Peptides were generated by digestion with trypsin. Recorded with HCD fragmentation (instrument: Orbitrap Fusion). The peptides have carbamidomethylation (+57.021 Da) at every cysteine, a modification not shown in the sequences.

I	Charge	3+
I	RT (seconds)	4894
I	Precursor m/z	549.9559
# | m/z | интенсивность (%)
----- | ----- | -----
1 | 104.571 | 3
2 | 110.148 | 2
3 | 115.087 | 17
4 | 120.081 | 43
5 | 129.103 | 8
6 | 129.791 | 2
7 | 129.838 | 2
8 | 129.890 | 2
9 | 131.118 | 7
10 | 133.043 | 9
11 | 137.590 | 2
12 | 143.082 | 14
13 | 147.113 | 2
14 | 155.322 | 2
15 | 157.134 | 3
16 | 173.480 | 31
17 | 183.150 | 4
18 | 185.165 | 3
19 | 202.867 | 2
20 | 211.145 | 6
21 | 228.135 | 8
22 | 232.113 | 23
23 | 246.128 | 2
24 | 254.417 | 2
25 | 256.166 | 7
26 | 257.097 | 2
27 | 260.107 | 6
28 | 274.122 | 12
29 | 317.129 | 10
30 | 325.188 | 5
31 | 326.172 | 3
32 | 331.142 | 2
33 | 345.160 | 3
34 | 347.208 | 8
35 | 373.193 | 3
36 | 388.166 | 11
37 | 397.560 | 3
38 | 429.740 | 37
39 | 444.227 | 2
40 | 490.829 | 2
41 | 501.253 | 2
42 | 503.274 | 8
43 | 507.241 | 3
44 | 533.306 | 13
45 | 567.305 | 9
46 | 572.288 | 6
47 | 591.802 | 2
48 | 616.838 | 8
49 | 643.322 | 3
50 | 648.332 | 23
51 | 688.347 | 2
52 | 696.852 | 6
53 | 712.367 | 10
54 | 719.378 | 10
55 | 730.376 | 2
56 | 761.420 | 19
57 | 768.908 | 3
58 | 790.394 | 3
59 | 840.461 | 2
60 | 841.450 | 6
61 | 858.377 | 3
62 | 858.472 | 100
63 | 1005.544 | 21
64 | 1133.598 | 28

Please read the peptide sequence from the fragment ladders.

Precursor m/z = 549.9559, charge = 3+, neutral mass = 1646.846 Da.

The y ions, taken from the C-terminus, build up from water plus a proton (19.018):
y1 147.113: +128.095 = K
y? 533.306: +386.193 = a gap, not read here
y? 648.332: +115.026 = D
y? 761.420: +113.088 = L/I
y? 858.472: +97.052 = P
y? 1005.544: +147.072 = F
y? 1133.598: +128.054 = a gap, perhaps Q, or A + G
From the last y ion up to MH+: 514.26 = a gap, not read here

The b series goes from the N-terminus, and its starting value is a proton (1.007):
b2 143.082: +142.075 = a gap consistent with A + A
b3 256.166: +113.084 = L/I
b? 572.288: +316.122 = a gap, perhaps C(+57.02) + R
b? 643.322: +71.034 = A
b? 790.394: +147.072 = F

The complement of y 1133.598 lies 259.10 from b 256.166: a gap, perhaps C(+57.02) + V, or M + Q
The complement of y 1133.598 lies 57.03 from b 572.288: G

The steps fix {142.075}L{259.10}GAFPLD{386.193}K, where a mass stands for residues that they leave open. Any L could be I.

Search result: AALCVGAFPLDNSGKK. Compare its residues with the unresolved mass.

AA accounts for the 142.075 gap (calc. 142.074).
C(cam)V accounts for the 259.10 gap (calc. 259.099).
NSGK accounts for the 386.193 gap (calc. 386.191).
Peptide mass: 1646.845 Da (calculated).

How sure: very strong
Explained peaks: y8 (858.472) | immonium F (120.081) | y8++ (429.740) | y11 (1133.598) | y6 (648.332) | int(CV-CO) (232.113) | y9 (1005.544) | y7 (761.420) | a2 (115.087) | b2 (143.082) | y5 (533.306) | int(LC) (274.122) | int(CVGA) (388.166) | int(CVG) (317.129) | immonium C(cam) (133.043) | y11++ (567.305) | y9++ (503.274) | int(VGA) (228.135) | y1-H2O (129.103) | y12++ (616.838) | b3 (256.166) | int(CV) (260.107) | int(PL) (211.145) | y8-NH3 (841.450) | y13++ (696.852) | b6 (572.288) | int(PL-CO) (183.150) | b8 (790.394) | int(PLD) (326.172) | int(LCV) (373.193) | b7 (643.322) | int(ALC) (345.160) | int(LC-CO) (246.128) | y1 (147.113) | y8-H2O (840.461) | y13-NH3++ (688.347) | int(ALCV) (444.227)